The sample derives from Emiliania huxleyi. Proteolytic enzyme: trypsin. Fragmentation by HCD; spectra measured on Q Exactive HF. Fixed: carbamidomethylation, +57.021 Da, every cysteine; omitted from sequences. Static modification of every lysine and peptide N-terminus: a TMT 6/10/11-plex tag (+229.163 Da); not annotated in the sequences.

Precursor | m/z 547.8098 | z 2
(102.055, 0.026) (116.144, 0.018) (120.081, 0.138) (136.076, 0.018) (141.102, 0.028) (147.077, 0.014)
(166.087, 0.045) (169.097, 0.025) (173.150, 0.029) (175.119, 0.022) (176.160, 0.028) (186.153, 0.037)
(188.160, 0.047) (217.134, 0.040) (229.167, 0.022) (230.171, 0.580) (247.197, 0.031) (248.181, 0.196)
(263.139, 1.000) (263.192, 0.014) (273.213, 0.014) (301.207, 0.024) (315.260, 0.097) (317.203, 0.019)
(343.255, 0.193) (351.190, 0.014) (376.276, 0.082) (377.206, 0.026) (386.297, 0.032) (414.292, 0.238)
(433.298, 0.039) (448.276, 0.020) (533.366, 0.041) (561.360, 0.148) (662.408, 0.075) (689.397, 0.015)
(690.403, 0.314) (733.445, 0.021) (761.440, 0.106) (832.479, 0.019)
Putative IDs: {"LAFEAAPF": 0.99}
Elemental formula: C51[13C]4H80N9[15N]O13
Share of listed intensity explained: 80%
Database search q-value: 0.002
Observed mass: 1093.605 Da
Assigned peaks: 102.06 is immonium E | 120.08 is immonium F | 141.10 is int(AP-CO) | 166.09 is y1 | 169.10 is int(AP) | 230.17 is cleaved tag | 263.14 is y2 | 315.26 is a1 | 343.26 is b1 | 386.30 is a2 | 414.29 is b2 | 533.37 is a3 | 561.36 is b3 | 662.41 is a4 | 690.40 is b4 | 733.45 is a5 | 761.44 is b5 | 832.48 is b6